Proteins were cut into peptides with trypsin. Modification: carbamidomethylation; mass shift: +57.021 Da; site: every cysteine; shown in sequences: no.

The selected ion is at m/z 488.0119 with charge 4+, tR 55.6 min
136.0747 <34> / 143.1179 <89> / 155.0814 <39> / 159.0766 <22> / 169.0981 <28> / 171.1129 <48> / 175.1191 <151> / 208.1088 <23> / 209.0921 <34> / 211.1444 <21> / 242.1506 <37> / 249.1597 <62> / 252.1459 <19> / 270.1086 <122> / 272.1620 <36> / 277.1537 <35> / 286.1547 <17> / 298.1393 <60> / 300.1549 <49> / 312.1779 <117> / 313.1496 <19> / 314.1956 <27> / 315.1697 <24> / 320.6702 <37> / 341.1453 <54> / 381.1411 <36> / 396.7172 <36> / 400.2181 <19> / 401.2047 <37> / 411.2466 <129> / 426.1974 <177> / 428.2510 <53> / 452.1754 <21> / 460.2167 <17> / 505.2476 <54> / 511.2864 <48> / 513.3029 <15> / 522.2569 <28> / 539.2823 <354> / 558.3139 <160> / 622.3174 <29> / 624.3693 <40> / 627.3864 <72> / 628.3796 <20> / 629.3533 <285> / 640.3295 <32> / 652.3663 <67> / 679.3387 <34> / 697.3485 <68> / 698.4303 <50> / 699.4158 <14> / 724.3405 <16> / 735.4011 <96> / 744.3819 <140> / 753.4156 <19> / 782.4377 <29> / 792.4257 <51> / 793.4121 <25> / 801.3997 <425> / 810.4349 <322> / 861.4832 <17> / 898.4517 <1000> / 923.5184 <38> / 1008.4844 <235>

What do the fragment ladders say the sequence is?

A neutral mass of 1948.018 Da follows from the precursor at m/z 488.0119 with charge 4+.

y series, read from the C-terminus, starting from water plus a proton (19.018):
y1 175.1191: +156.1013 = R
y2 312.1779: +137.0588 = H
y3 411.2466: +99.0687 = V
y4 558.3139: +147.0673 = F
y5 629.3533: +71.0394 = A
y6 744.3819: +115.0286 = D
y7 801.3997: +57.0178 = G
y8 898.4517: +97.0520 = P
What is left from the last y ion to MH+: 1050.57 = a gap that this step does not resolve

b-ion ladder, read starting at the N-terminus, from a single proton (1.007):
b2 211.1444: +210.1371 = possibly L/I + P
b? 539.2823: +328.1379 = a gap that this step does not resolve
b? 652.3663: +113.0840 = L/I
b? 753.4156: +101.0493 = T
b? 810.4349: +57.0193 = G
b? 923.5184: +113.0835 = L/I

The complement of y 898.4517 lies 128.06 from b 923.5184: Q

From these steps alone: <gap 210.1371><gap 328.1379>LTGLQPGDAFVHR. L is written for L/I.

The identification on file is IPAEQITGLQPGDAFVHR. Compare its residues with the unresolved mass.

IP weighs 210.137, for the gap of 210.1371.
AEQ weighs 328.138, for the gap of 328.1379.
Whole peptide: calculated 1948.017 Da, measured 1948.018.

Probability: 99%
Fragment annotation: [(143.1179, "internal-GL-CO"), (155.0814, "internal-PG"), (159.0766, "internal-TG"), (169.0981, "internal-PA"), (171.1129, "internal-GL"), (175.1191, "y1"), (211.1444, "b2"), (242.1506, "internal-QI"), (270.1086, "internal-PGD"), (272.1620, "internal-ITG"), (298.1393, "internal-PAE"), (300.1549, "y8^3"), (312.1779, "y2"), (341.1453, "internal-PGDA"), (400.2181, "internal-QITG"), (401.2047, "y7^2"), (411.2466, "y3"), (426.1974, "internal-PAEQ"), (505.2476, "y9-NH3^2"), (511.2864, "a5"), (522.2569, "b5-NH3"), (539.2823, "b5"), (558.3139, "y4"), (624.3693, "a6"), (629.3533, "y5"), (640.3295, "y12-H2O^2"), (652.3663, "b6"), (735.4011, "b7-H2O"), (744.3819, "y6"), (753.4156, "b7"), (782.4377, "a8"), (792.4257, "b8-H2O"), (793.4121, "b8-NH3"), (801.3997, "y7"), (810.4349, "b8"), (898.4517, "y8"), (923.5184, "b9")]